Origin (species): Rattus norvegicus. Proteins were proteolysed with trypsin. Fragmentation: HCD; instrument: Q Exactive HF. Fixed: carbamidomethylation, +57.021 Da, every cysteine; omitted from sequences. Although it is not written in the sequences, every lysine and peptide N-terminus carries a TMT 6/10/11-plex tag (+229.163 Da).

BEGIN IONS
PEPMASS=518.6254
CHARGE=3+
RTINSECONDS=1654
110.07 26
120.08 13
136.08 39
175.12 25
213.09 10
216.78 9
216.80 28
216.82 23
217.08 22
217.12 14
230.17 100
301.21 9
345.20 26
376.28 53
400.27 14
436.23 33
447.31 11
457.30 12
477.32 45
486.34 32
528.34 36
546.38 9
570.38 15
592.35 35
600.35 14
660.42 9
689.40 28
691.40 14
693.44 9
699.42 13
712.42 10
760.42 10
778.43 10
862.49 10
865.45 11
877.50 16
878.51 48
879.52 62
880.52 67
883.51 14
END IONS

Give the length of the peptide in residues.
It contains 10 residues.

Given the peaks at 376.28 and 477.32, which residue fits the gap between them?
Measured gap 101.04 versus residue mass 101.05: a match to threonine (T).

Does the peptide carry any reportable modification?
None.

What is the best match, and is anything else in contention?
LGQYSSPDTK
Match probability: 99%

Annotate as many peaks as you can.
m/z 376.28: y1+
m/z 477.32: y2+
m/z 592.35: y3+
m/z 689.40: y4+
m/z 345.20: y4++
m/z 400.27: b2+
m/z 528.34: b3+
m/z 691.40: b4+
m/z 778.43: b5+
m/z 865.45: b6+
m/z 760.42: b5-H2O+
m/z 136.08: Imm-Y
m/z 230.17: tag ion

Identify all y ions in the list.
y1, y2, y3 and y4.

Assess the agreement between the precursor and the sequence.
Theoretical m/z = 518.6240, thus error = +2.6 ppm.